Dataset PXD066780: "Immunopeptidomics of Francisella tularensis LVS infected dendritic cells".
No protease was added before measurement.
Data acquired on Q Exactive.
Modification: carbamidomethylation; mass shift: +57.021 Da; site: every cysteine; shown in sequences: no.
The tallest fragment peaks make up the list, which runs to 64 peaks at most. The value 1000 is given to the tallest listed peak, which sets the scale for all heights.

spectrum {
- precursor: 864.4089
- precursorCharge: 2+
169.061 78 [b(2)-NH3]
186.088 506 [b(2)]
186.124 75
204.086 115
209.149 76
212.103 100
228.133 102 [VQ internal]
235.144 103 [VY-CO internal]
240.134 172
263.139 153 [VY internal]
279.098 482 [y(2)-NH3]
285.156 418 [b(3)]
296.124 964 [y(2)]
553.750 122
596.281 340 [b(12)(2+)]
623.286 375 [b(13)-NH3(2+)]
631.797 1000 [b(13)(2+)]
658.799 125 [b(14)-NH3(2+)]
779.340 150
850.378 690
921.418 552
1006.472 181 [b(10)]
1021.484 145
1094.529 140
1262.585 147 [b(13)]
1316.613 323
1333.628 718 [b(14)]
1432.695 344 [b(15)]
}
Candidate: ANVQPHSGSQANAAVYN, 90%
Molecular formula: C72H110N24O26
Share of listed intensity explained: 69%
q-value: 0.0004
Taxon: Francisella tularensis
Measured neutral mass: 1726.803 Da